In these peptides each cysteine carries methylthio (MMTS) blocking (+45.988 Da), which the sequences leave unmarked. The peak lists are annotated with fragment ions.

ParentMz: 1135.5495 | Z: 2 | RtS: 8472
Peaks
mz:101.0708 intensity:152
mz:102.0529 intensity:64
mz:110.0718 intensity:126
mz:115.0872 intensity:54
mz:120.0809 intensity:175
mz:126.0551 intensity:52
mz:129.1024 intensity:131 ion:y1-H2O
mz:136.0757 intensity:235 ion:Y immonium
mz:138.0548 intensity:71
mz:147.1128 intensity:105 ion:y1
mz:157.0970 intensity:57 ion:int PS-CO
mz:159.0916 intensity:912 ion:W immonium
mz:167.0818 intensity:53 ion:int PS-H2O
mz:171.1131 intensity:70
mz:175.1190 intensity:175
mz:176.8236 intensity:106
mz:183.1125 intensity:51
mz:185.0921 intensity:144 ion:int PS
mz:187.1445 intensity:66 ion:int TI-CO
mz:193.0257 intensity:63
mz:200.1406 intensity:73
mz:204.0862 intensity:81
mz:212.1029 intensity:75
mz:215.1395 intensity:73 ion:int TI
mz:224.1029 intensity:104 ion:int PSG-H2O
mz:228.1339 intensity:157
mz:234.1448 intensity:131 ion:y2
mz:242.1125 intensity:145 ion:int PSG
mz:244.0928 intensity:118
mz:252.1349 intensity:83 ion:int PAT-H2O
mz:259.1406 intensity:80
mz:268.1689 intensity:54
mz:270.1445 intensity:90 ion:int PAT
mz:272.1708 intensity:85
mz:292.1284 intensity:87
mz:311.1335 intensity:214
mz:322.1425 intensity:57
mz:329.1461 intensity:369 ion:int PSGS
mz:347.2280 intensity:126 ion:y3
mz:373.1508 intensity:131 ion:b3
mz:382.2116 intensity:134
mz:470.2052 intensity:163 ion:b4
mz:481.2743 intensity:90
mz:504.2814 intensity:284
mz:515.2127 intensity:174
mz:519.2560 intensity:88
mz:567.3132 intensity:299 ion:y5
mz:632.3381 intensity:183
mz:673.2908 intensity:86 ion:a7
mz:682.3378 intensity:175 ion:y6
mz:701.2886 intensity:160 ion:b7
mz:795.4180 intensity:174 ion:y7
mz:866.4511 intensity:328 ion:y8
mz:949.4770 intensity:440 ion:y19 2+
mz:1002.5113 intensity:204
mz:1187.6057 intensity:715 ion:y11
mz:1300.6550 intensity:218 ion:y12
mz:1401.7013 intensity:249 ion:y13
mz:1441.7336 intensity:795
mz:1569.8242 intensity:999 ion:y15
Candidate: ADWPSGSPATISYAALDGYLSK
Certainty: 99%
Other contenders: none close
Formula: C103H152N24O34
Calculated mass: 2269.0903 Da
Error: -2.6 ppm
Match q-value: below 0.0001
Protein match: YKT6 v-SNARE homolog (S. cerevisiae) (YKT6, A0A1D5PH43)
Organism: Gallus gallus
Residues the ladder does not order: A1-W3, S5-S7, P8-A9, S12-A14, G18-Y19

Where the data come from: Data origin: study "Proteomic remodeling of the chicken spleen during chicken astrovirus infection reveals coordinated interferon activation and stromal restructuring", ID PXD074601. Taxon: Gallus gallus. The peptides result from digestion with trypsin. Instrument used: Q Exactive.